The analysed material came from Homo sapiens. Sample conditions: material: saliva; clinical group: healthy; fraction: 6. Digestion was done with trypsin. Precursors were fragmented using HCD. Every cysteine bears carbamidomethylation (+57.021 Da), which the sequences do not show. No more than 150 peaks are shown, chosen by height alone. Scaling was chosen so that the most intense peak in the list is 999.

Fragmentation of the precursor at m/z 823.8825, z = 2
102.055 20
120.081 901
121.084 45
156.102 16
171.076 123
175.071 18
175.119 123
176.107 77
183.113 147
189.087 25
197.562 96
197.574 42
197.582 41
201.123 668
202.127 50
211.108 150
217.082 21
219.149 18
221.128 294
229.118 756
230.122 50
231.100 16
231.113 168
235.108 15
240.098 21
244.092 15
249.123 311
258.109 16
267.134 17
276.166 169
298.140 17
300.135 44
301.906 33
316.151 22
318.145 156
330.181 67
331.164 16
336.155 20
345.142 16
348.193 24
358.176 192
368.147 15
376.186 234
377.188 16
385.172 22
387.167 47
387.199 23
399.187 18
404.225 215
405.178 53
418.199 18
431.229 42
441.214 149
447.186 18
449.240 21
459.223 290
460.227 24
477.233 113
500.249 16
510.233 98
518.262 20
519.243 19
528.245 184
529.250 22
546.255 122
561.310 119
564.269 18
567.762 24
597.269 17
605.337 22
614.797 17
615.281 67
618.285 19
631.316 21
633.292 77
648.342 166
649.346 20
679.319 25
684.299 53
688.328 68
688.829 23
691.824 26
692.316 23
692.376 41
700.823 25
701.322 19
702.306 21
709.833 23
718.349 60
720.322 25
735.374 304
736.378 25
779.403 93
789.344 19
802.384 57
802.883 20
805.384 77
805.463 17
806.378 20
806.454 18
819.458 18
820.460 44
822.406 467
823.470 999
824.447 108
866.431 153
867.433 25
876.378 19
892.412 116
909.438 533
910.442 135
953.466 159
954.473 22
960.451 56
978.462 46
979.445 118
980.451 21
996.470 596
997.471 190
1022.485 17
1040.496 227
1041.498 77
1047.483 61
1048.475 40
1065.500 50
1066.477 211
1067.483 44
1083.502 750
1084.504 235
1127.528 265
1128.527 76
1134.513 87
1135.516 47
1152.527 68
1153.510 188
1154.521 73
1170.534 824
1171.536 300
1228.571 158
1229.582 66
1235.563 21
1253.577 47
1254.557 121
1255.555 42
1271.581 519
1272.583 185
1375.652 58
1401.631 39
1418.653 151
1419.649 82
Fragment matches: 102.055 is a1 | 120.081 is F immonium | 121.084 is F immonium isotope | 171.076 is internal TS-H2O | 175.071 is internal SS | 175.119 is y1 | 189.087 is internal TS | 201.123 is a2 | 202.127 is a2 isotope | 211.108 is b2-H2O | 221.128 is internal FT-CO | 229.118 is b2 | 230.122 is b2 isotope | 231.113 is internal FT-H2O | 249.123 is internal FT | 276.166 is y2 | 318.145 is internal FTS-H2O | 336.155 is internal FTS | 348.193 is a3 | 358.176 is b3-H2O | 376.186 is b3 | 377.188 is b3 isotope | 387.199 is y3-NH3 | 404.225 is y3 | 449.240 is a4 | 459.223 is b4-H2O | 460.227 is b4-H2O isotope | 477.233 is b4 | 546.255 is b5-H2O | 561.310 is y4 | 564.269 is b5 | 631.316 is y5-NH3 | 633.292 is b6-H2O | 648.342 is y5 | 649.346 is y5 isotope | 700.823 is y13-H2O 2+ | 701.322 is y13-H2O 2+ isotope | 709.833 is y13 2+ | 718.349 is y6-NH3 | 720.322 is b7-H2O | 735.374 is y6 | 736.378 is y6 isotope | 805.384 is y7-NH3 | 892.412 is y8-NH3 | 909.438 is y8 | 910.442 is y8 isotope | 978.462 is y9-H2O | 979.445 is y9-NH3 | 980.451 is y9-NH3 isotope | 996.470 is y9 | 997.471 is y9 isotope | 1065.500 is y10-H2O | 1066.477 is y10-NH3 | 1067.483 is y10-NH3 isotope | 1083.502 is y10 | 1084.504 is y10 isotope | 1152.527 is y11-H2O | 1153.510 is y11-NH3 | 1154.521 is y11-NH3 isotope | 1170.534 is y11 | 1171.536 is y11 isotope | 1253.577 is y12-H2O | 1254.557 is y12-NH3 | 1255.555 is y12-NH3 isotope | 1271.581 is y12 | 1272.583 is y12 isotope | 1401.631 is y13-NH3 | 1418.653 is y13 | 1419.649 is y13 isotope
Proposed sequence: EVFTSSSSSSSR[+0.9840]QTR
Probability: 95%
Formula: C65H107N21O29
Theoretical neutral mass: 1645.7544 Da
Precursor mass error: -2.4 ppm
Intensity explained: 69%
Backbone bonds with an ion: 12 of 14
From protein: Keratin, type I cytoskeletal 16 (KRT16, P08779)
Taxon: Homo sapiens
Observed mass: 1645.750 Da
Order taken from the database: E1-V2